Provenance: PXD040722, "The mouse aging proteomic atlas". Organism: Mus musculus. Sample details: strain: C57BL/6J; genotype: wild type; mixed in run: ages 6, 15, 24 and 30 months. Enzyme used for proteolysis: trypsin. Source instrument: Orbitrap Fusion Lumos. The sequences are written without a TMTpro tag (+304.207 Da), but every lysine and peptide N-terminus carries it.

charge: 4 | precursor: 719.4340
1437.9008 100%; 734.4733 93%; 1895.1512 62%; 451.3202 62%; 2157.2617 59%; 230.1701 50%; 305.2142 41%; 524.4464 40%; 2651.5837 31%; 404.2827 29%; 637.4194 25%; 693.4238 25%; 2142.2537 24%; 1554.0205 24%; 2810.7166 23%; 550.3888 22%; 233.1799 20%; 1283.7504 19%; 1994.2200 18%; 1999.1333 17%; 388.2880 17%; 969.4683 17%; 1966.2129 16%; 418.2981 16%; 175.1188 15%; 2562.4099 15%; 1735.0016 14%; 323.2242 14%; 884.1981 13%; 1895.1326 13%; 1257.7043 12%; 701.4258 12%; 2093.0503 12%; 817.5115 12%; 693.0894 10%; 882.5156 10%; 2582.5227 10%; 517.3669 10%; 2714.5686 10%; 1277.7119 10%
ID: VLDKGKPEDVM[Oxidation]PSVK
Posterior probability: 99%
PTMs: oxidation on M11
Matched intensity: 36%
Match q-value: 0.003
Protein: Ubiquitin domain-containing protein UBFD1 (Ubfd1, Q78JW9)
Location: 252-266
Taxon: Mus musculus
Residues the ladder does not order: D3-K6, P7-D9
What each peak is: 451.3202 is y1; 550.3888 is y2; 637.4194 is y3; 734.4733 is y4; 404.2827 is b1; 517.3669 is b2; 1554.0205 is b6; 1895.1326 is b9; 1994.2200 is b10; 817.5115 is y5-CH4SO; 1257.7043 is y9-CH4SO; 1966.2129 is a10; 305.2142 is intact tag